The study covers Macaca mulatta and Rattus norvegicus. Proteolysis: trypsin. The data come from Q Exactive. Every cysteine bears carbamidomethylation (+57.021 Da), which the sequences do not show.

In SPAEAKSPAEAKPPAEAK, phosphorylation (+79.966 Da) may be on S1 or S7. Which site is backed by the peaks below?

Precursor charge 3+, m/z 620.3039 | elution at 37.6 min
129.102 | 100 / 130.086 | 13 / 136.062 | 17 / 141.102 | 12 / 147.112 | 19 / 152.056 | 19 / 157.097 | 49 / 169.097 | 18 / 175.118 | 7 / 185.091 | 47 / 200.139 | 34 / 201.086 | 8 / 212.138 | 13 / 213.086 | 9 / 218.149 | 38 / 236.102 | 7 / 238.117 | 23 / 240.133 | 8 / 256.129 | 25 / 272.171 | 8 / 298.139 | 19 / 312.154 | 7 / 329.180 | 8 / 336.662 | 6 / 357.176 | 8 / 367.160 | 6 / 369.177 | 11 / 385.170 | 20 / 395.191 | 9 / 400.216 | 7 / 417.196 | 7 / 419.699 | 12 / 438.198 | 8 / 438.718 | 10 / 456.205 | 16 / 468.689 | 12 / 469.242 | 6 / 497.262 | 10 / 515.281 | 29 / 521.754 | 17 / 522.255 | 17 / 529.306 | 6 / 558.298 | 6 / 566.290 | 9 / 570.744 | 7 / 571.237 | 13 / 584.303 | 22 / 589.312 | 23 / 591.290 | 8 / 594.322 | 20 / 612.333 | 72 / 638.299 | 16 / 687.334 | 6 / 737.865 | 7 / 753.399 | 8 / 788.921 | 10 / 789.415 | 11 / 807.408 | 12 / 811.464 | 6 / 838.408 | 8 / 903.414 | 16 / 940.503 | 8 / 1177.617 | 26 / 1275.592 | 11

Result: site S7, SPAEAKS[+79.9663]PAEAKPPAEAK. Judged by b2 at 185.091, b3 at 256.129 and b6 at 584.303, the fit is to S7 and not to S1.

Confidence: very high, 98%
Fragment annotation: 129.102 = y1-H2O, 130.086 = y1-NH3, 141.102 = int. PA-CO, 147.112 = y1, 157.097 = a2, 169.097 = int. PA, 185.091 = b2, 200.139 = y2-H2O, 201.086 = int. AE, 218.149 = y2, 238.117 = b3-H2O, 256.129 = b3, 298.139 = int. PAE, 329.180 = y3-H2O, 357.176 = a4, 367.160 = b4-H2O, 369.177 = int. PAEA, 385.170 = b4, 395.191 = int. PPAE, 400.216 = y4-H2O, 438.198 = b5-H2O, 456.205 = b5, 515.281 = y5, 566.290 = b6-H2O, 584.303 = b6, 589.312 = y12-H3PO4^2+, 591.290 = y17^3+, 594.322 = y6-H2O, 612.333 = y6, 638.299 = y12^2+, 737.865 = y14^2+, 753.399 = y15-H3PO4^2+, 788.921 = y16-H3PO4^2+, 811.464 = y8, 940.503 = y9, 1177.617 = y12-H3PO4, 1275.592 = y12